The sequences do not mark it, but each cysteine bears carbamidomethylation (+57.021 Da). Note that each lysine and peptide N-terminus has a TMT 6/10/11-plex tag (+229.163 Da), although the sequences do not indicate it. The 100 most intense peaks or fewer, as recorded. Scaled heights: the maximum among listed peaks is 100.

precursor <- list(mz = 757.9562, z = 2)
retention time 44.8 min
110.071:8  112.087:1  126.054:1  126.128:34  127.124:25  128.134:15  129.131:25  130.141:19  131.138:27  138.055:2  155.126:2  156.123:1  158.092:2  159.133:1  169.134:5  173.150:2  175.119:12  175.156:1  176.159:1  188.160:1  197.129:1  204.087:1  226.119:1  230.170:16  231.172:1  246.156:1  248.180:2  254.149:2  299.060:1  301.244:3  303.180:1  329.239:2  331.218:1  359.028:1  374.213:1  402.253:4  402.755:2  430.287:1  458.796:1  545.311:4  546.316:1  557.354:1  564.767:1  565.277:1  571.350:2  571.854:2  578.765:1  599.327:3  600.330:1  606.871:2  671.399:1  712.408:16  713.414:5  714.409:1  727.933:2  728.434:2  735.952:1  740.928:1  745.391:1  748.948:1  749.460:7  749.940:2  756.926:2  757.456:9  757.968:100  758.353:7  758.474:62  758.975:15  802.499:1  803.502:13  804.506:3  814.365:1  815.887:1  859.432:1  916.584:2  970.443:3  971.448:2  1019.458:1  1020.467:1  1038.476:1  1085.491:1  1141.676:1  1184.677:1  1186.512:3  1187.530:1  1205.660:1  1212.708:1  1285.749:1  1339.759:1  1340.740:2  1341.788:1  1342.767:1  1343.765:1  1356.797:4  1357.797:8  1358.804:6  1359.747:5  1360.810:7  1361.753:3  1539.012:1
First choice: TKDLPQAQR
Chance of being right: 0.99
Bond coverage: 6 of 8 | Taxon: Bos taurus | Observed mass: 1513.898 Da | Stretches of unproven order: K2-D3, P5-Q6
Ion assignments:
m/z 126.128: reporter
m/z 131.138: reporter
m/z 129.131: reporter
m/z 127.124: reporter
m/z 130.141: reporter
m/z 712.408: y6
m/z 230.170: whole tag
m/z 128.134: reporter
m/z 803.502: b3
m/z 175.119: y1
m/z 713.414: y6 13C
m/z 804.506: b3 13C
m/z 599.327: y5
m/z 571.350: b6²⁺
m/z 606.871: b7²⁺
m/z 158.092: y1-NH3
m/z 916.584: b4
m/z 571.854: b6²⁺ 13C
m/z 231.172: whole tag 13C
m/z 112.087: Imm-R-NH3
m/z 458.796: b4²⁺
m/z 748.948: prec-H2O²⁺
m/z 331.218: b1
m/z 600.330: y5 13C
m/z 374.213: y3
m/z 303.180: y2
m/z 1184.677: y8

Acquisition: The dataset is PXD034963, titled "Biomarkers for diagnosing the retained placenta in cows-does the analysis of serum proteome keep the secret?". Sample: Bos taurus. Conditions of this sample: material: serum; time: 12-24 h after calving; mixed groups: retained placenta and physiologic puerperium samples plus pooled internal standard. Protease: trypsin. The spectra were recorded on Q Exactive.